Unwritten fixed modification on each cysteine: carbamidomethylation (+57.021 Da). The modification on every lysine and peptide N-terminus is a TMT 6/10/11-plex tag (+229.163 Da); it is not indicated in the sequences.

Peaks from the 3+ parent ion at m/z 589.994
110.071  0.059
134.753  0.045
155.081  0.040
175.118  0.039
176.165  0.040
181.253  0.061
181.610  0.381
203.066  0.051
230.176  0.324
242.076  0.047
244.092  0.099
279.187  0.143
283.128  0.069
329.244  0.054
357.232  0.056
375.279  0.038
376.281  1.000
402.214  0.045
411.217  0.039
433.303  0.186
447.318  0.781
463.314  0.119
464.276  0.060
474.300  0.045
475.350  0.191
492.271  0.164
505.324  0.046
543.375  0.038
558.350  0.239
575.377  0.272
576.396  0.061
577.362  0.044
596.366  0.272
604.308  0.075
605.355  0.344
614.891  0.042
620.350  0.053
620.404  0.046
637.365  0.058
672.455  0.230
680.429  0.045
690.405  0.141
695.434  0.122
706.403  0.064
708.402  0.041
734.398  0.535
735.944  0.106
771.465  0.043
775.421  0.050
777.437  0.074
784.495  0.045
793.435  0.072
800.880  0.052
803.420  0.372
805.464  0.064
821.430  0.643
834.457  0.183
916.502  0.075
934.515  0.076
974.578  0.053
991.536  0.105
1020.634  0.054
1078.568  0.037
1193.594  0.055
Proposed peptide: S[+27.9949]FLESLGSDQAK
Confidence in the match: good
Chemical formula: C72[13C]8H128N16[15N]2O26 | Calculated mass: 1766.9456 Da | Explained intensity: 60% | Source protein: Chaperone protein HtpG (htpG, P0A6Z5) | Neutral mass: 1766.960 Da | Stretches of unproven order: S1-F2
Ions assigned:
mz,ion
376.281,y(1)
447.318,y(2)
575.377,y(3)
690.405,y(4)
777.437,y(5)
834.457,y(6)
492.271,b(2)
605.355,b(3)
734.398,b(4)
821.430,b(5)
934.515,b(6)
991.536,b(7)
1078.568,b(8)
1193.594,b(9)
558.350,y(3)-NH3
803.420,b(5)-H2O
916.502,b(6)-H2O
464.276,a(2)
577.362,a(3)
706.403,a(4)
793.435,a(5)
203.066,SD internal
244.092,DQ internal

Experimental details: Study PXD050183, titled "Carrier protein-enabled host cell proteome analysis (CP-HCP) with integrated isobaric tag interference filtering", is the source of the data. The analysed material came from Escherichia coli. Sample conditions: strain: DH5-alpha; material: cell lysate digest; medium: LB broth. Digestion was done with trypsin. Instrument: Orbitrap Fusion, HCD.